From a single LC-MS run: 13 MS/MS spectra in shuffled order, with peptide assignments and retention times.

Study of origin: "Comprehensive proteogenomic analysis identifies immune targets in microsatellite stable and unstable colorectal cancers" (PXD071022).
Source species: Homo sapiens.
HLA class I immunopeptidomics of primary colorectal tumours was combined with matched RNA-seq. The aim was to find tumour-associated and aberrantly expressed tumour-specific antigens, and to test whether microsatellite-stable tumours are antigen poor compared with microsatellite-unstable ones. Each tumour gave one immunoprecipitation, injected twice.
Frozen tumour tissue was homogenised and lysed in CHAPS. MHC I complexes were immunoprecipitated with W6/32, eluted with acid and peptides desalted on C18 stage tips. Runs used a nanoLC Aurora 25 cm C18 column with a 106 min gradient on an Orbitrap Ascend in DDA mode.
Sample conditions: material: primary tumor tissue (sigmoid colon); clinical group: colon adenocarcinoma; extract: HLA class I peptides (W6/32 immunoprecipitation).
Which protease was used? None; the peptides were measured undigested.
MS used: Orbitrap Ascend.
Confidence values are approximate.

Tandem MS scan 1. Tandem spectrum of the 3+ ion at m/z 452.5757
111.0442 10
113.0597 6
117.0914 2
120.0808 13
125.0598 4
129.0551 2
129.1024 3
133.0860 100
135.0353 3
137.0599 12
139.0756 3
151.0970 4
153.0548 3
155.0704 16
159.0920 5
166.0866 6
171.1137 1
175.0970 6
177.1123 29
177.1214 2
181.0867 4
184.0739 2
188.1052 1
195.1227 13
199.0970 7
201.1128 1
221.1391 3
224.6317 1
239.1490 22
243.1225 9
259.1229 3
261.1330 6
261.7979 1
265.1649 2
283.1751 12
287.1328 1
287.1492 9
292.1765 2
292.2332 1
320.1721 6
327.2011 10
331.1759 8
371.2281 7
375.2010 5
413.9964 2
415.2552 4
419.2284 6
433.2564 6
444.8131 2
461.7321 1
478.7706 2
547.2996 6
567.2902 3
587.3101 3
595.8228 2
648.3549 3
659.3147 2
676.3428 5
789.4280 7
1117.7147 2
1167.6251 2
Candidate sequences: {"RYLNELKWSF": 0.99}
Labelled peaks: 166.0866 is y1+ | 567.2902 is y4+ | 320.1721 is b2+ | 433.2564 is b3+ | 547.2996 is b4+ | 676.3428 is b5+ | 789.4280 is b6+ | 595.8228 is b9++ | 659.3147 is b5-NH3+ | 587.3101 is b9-NH3++ | 292.1765 is a2+ | 120.0808 is immonium F | 159.0920 is immonium W
RT (min): 97.3

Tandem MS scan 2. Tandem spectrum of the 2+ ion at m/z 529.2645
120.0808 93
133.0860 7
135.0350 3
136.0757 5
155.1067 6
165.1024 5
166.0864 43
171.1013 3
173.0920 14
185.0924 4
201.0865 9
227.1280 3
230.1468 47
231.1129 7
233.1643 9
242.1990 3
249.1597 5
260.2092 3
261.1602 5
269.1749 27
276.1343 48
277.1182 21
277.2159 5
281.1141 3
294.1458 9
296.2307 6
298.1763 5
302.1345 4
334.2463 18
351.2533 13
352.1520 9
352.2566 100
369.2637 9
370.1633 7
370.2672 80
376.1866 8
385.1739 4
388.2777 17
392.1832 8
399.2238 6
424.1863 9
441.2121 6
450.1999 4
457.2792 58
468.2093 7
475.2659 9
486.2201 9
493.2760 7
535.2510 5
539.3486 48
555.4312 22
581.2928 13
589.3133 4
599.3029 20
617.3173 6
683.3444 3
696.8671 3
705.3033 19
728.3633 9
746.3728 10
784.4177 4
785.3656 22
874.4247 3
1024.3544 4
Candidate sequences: {"AETTTLFQF": 0.99}
Labelled peaks: 166.0864 is y1+ | 294.1458 is y2+ | 441.2121 is y3+ | 201.0865 is b2+ | 302.1345 is b3+ | 617.3173 is b6+ | 276.1343 is y2-H2O+ | 277.1182 is y2-NH3+ | 424.1863 is y3-NH3+ | 385.1739 is b4-H2O+ | 486.2201 is b5-H2O+ | 599.3029 is b6-H2O+ | 746.3728 is b7-H2O+ | 874.4247 is b8-H2O+ | 173.0920 is a2+ | 120.0808 is immonium F
RT (min): 109.2

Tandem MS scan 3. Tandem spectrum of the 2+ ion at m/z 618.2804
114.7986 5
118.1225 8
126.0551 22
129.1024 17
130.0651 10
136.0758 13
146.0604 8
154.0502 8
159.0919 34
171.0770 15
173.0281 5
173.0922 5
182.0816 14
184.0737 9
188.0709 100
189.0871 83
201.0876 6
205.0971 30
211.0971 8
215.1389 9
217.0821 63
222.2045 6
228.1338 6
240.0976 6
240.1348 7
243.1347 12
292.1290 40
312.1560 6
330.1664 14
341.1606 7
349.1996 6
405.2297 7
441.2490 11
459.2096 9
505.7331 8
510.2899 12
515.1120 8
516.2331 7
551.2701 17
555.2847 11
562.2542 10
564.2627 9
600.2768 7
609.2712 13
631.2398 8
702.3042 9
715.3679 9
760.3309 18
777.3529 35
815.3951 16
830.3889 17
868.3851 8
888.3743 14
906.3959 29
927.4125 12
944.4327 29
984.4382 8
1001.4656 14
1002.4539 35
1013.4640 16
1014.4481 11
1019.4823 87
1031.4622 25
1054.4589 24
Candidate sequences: {"SELEKQDNSW": 0.99}
Labelled peaks: 205.0971 is y1+ | 292.1290 is y2+ | 777.3529 is y6+ | 906.3959 is y7+ | 1019.4823 is y8+ | 217.0821 is b2+ | 330.1664 is b3+ | 459.2096 is b4+ | 715.3679 is b6+ | 830.3889 is b7+ | 944.4327 is b8+ | 1031.4622 is b9+ | 516.2331 is b9++ | 760.3309 is y6-NH3+ | 1001.4656 is y8-H2O+ | 1002.4539 is y8-NH3+ | 312.1560 is b3-H2O+ | 927.4125 is b8-NH3+ | 189.0871 is a2+ | 609.2712 is parent-H2O++ | 215.1389 is internal-EL-CO | 243.1347 is internal-EL | 159.0919 is immonium W
RT (min): 46.2

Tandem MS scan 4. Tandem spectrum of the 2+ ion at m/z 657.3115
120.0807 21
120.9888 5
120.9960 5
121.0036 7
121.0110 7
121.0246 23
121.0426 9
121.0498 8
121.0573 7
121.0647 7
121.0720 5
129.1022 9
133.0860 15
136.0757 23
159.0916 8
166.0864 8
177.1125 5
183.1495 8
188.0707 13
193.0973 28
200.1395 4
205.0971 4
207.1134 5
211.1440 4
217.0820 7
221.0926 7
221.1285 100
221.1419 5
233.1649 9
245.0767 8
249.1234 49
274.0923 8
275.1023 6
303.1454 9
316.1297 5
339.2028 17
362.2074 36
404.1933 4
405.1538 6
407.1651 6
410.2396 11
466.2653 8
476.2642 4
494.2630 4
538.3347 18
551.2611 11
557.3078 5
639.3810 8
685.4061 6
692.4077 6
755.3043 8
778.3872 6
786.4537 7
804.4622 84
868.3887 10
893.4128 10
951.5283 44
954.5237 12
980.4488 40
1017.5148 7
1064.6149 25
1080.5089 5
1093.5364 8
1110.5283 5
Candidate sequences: {"GYLSDNIFTHF": 0.99}
Labelled peaks: 166.0864 is y1+ | 303.1454 is y2+ | 404.1933 is y3+ | 551.2611 is y4+ | 778.3872 is y6+ | 893.4128 is y7+ | 980.4488 is y8+ | 1093.5364 is y9+ | 221.0926 is b2+ | 193.0973 is a2+ | 362.2074 is internal-IFT | 120.0807 is immonium F | 136.0757 is immonium Y
RT (min): 113.3

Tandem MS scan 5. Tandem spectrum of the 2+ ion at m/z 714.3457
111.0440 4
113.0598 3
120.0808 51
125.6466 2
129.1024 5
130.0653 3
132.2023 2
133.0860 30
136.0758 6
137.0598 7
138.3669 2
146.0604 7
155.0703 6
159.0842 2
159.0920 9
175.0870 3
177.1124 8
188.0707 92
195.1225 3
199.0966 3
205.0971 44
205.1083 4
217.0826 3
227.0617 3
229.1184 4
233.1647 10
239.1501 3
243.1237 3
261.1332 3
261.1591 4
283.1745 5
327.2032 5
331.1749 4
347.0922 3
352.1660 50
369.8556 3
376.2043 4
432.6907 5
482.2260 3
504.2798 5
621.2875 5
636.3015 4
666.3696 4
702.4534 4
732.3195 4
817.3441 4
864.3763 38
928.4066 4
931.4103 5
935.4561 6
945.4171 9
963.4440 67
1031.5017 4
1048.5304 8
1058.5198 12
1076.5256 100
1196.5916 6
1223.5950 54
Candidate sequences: {"KEFSEENVLFW": 0.99}
Labelled peaks: 205.0971 is y1+ | 352.1660 is y2+ | 621.2875 is b5+ | 864.3763 is b7+ | 432.6907 is b7++ | 963.4440 is b8+ | 482.2260 is b8++ | 1076.5256 is b9+ | 1223.5950 is b10+ | 732.3195 is b6-H2O+ | 1058.5198 is b9-H2O+ | 1048.5304 is a9+ | 217.0826 is internal-SE | 233.1647 is internal-LF-CO | 261.1591 is internal-LF | 327.2032 is internal-NVL | 120.0808 is immonium F | 159.0920 is immonium W
RT (min): 111.5

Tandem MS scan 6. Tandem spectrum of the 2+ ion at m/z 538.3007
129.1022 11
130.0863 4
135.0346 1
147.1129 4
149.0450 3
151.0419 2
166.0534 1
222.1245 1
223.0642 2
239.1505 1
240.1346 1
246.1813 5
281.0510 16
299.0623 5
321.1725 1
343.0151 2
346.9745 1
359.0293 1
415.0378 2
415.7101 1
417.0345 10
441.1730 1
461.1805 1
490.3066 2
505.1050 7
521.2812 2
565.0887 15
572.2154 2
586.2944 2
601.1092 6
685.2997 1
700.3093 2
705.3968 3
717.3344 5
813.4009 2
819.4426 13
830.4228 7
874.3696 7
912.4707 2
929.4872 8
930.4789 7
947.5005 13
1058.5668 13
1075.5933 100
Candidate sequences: {"KQNSQMIVK": 0.99}
Labelled peaks: 147.1129 is y1+ | 246.1813 is y2+ | 490.3066 is y4+ | 705.3968 is y6+ | 819.4426 is y7+ | 947.5005 is y8+ | 586.2944 is b5+ | 717.3344 is b6+ | 830.4228 is b7+ | 415.7101 is b7++ | 929.4872 is b8+ | 129.1022 is y1-H2O+ | 130.0863 is y1-NH3+ | 930.4789 is y8-NH3+ | 239.1505 is b2-H2O+ | 240.1346 is b2-NH3+ | 700.3093 is b6-NH3+ | 1075.5933 is parent+ | 461.1805 is internal-NSQM
RT (min): 19.7

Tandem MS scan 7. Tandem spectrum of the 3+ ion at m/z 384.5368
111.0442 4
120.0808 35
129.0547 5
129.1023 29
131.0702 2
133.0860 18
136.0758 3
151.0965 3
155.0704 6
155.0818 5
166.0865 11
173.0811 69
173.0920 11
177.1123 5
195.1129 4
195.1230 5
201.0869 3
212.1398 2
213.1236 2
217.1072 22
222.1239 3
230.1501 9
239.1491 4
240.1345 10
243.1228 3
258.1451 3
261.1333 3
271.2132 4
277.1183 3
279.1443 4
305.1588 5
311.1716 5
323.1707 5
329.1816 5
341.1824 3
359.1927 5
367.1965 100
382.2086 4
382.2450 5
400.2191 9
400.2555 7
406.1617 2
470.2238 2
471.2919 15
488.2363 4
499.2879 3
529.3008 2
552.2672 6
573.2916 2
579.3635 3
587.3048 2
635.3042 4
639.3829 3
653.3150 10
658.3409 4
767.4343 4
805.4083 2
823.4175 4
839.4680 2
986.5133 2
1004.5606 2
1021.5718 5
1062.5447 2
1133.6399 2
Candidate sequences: {"AEKAVTKEEF": 0.99}
Labelled peaks: 166.0865 is y1+ | 552.2672 is y4+ | 653.3150 is y5+ | 823.4175 is y7+ | 201.0869 is b2+ | 329.1816 is b3+ | 400.2191 is b4+ | 499.2879 is b5+ | 986.5133 is b9+ | 277.1183 is y2-H2O+ | 406.1617 is y3-H2O+ | 635.3042 is y5-H2O+ | 805.4083 is y7-H2O+ | 1062.5447 is y9-H2O+ | 311.1716 is b3-H2O+ | 382.2086 is b4-H2O+ | 839.4680 is b8-H2O+ | 173.0920 is a2+ | 471.2919 is a5+ | 341.1824 is internal-TKE-H2O | 359.1927 is internal-TKE | 400.2555 is internal-KAVT | 488.2363 is internal-TKEE | 120.0808 is immonium F
RT (min): 30.9

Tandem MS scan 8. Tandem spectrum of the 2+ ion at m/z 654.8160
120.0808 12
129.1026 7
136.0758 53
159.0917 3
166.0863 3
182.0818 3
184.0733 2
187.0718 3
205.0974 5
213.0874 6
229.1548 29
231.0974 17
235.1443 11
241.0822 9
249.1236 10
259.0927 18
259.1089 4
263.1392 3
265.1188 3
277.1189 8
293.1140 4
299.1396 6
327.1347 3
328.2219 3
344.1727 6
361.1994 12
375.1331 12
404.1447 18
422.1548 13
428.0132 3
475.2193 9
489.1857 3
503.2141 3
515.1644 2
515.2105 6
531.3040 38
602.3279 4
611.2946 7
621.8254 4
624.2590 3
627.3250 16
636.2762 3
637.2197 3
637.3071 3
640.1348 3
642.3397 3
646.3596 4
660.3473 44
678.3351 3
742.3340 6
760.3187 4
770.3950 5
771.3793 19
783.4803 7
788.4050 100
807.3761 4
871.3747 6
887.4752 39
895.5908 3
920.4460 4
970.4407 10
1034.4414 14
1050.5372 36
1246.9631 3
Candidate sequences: {"EEYVQEGIRW": 0.99}
Labelled peaks: 205.0974 is y1+ | 361.1994 is y2+ | 531.3040 is y4+ | 660.3473 is y5+ | 788.4050 is y6+ | 887.4752 is y7+ | 1050.5372 is y8+ | 259.0927 is b2+ | 422.1548 is b3+ | 344.1727 is y2-NH3+ | 642.3397 is y5-H2O+ | 770.3950 is y6-H2O+ | 771.3793 is y6-NH3+ | 241.0822 is b2-H2O+ | 404.1447 is b3-H2O+ | 503.2141 is b4-H2O+ | 760.3187 is b6-H2O+ | 231.0974 is a2+ | 187.0718 is internal-EG | 235.1443 is internal-YV-CO | 263.1392 is internal-YV | 265.1188 is internal-EY-CO | 293.1140 is internal-EY | 136.0758 is immonium Y | 159.0917 is immonium W
RT (min): 81.4

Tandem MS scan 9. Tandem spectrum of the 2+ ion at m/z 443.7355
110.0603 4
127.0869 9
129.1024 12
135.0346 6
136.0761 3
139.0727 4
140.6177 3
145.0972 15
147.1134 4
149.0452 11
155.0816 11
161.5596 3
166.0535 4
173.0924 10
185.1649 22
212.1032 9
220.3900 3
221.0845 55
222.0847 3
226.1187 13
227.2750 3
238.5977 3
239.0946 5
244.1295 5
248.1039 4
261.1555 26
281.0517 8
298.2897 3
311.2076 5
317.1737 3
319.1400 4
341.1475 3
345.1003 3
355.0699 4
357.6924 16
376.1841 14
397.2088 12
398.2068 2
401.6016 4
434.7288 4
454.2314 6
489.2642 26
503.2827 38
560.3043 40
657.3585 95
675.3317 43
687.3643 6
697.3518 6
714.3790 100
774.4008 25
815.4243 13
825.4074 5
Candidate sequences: {"ATGPALDNK": 0.99}
Labelled peaks: 147.1134 is y1+ | 261.1555 is y2+ | 376.1841 is y3+ | 489.2642 is y4+ | 560.3043 is y5+ | 657.3585 is y6+ | 714.3790 is y7+ | 357.6924 is y7++ | 815.4243 is y8+ | 173.0924 is b2+ | 398.2068 is b5+ | 129.1024 is y1-H2O+ | 244.1295 is y2-NH3+ | 697.3518 is y7-NH3+ | 155.0816 is b2-H2O+ | 212.1032 is b3-H2O+ | 145.0972 is a2+ | 434.7288 is parent-H2O++ | 226.1187 is internal-GPA | 397.2088 is internal-PALD
RT (min): 19.6

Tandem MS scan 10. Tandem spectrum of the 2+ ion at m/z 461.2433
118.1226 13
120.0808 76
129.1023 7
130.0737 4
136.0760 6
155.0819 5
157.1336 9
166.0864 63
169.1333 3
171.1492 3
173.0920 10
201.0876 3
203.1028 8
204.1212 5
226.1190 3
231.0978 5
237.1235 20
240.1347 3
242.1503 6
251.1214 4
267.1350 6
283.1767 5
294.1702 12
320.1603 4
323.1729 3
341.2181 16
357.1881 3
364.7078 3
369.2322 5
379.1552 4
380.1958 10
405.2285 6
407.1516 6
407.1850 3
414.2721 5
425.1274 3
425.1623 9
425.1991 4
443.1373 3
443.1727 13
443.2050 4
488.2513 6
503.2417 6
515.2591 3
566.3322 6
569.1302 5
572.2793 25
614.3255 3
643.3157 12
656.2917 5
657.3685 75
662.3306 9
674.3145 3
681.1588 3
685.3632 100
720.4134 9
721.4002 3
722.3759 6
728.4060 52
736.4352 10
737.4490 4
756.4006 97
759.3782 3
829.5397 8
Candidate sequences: {"AERSAGLAF": 0.99}
Labelled peaks: 166.0864 is y1+ | 237.1235 is y2+ | 721.4002 is y7+ | 201.0876 is b2+ | 357.1881 is b3+ | 515.2591 is b5+ | 572.2793 is b6+ | 685.3632 is b7+ | 756.4006 is b8+ | 173.0920 is a2+ | 657.3685 is a7+ | 728.4060 is a8+ | 242.1503 is internal-AGL | 120.0808 is immonium F
RT (min): 57.3

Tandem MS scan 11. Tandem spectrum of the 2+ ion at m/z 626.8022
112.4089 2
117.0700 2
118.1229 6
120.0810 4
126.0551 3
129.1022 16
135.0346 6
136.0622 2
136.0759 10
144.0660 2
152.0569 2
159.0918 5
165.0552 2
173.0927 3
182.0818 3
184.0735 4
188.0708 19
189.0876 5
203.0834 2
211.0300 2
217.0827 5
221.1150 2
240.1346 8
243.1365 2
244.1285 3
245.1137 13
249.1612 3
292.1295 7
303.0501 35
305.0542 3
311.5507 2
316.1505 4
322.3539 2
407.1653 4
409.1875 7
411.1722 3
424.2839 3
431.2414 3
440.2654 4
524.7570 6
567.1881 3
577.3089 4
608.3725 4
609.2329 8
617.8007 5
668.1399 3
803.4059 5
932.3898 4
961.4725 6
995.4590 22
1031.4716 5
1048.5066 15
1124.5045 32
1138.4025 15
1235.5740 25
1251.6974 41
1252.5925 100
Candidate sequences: {"KEYRPETGSW": 0.99}
Labelled peaks: 292.1295 is y2+ | 995.4590 is y8+ | 1124.5045 is y9+ | 577.3089 is b4+ | 803.4059 is b6+ | 961.4725 is b8+ | 1048.5066 is b9+ | 524.7570 is b9++ | 240.1346 is b2-H2O+ | 1031.4716 is b9-NH3+ | 617.8007 is parent-H2O++ | 1252.5925 is parent+ | 136.0759 is immonium Y | 159.0918 is immonium W
RT (min): 45.6

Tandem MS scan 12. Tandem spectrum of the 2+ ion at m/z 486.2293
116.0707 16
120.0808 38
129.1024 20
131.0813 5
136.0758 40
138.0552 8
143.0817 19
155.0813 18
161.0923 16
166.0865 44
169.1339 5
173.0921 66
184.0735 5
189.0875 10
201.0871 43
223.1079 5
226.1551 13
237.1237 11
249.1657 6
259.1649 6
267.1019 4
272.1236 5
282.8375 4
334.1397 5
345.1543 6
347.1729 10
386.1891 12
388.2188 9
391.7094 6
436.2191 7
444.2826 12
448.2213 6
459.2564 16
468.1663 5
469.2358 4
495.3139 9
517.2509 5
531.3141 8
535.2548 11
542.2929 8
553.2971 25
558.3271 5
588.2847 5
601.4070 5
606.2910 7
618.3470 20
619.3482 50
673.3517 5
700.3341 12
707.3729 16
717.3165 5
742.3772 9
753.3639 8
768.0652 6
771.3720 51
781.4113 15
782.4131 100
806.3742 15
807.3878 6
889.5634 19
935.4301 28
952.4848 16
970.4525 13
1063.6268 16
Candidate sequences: {"AEAM[Oxidation]KTSAF": 0.99}
Labelled peaks: 166.0865 is y1+ | 237.1237 is y2+ | 553.2971 is y5+ | 700.3341 is y6+ | 771.3720 is y7+ | 386.1891 is y7++ | 201.0871 is b2+ | 272.1236 is b3+ | 806.3742 is b8+ | 707.3729 is y7-CH4SO+ | 753.3639 is y7-H2O+ | 742.3772 is b8-CH4SO+ | 173.0921 is a2+ | 347.1729 is internal-AM[Oxidation]K | 388.2188 is internal-KTSA | 448.2213 is internal-AM[Oxidation]KT | 120.0808 is immonium F
RT (min): 26.4

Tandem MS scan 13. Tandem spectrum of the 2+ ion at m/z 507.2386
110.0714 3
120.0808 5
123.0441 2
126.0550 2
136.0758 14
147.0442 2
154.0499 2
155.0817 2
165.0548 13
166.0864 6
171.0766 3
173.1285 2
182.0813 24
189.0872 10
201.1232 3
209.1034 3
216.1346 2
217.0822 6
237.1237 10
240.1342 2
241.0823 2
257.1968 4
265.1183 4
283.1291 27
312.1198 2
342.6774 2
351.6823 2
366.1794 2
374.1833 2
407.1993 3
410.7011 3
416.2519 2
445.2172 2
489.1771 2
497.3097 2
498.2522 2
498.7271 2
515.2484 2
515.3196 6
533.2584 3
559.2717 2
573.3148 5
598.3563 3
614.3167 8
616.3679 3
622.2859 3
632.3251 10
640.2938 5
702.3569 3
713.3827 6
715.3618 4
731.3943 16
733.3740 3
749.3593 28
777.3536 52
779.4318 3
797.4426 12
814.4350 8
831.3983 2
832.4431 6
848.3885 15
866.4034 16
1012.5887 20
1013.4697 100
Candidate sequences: {"[Gln->pyro-Glu]-QAEEKAHAF": 0.99}
Labelled peaks: 166.0864 is y1+ | 237.1237 is y2+ | 374.1833 is y3+ | 445.2172 is y4+ | 573.3148 is y5+ | 702.3569 is y6+ | 351.6823 is y6++ | 831.3983 is y7+ | 312.1198 is b3+ | 640.2938 is b6+ | 777.3536 is b7+ | 848.3885 is b8+ | 342.6774 is y6-H2O++ | 407.1993 is y7-H2O++ | 622.2859 is b6-H2O+ | 155.0817 is a2+ | 749.3593 is a7+ | 498.7271 is parent-NH3++ | 1013.4697 is parent+ | 110.0714 is immonium H | 120.0808 is immonium F
Likely co-fragmented peptide: SESKTVVTY, charge 2, m/z 507.26; its peaks: 182.0813 is y1+ | 217.0822 is b2+ | 283.1291 is y2+ | 533.2584 is b5+ | 632.3251 is b6+ | 731.3943 is b7+ | 797.4426 is y7+ | 832.4431 is b8+
RT (min): 36.3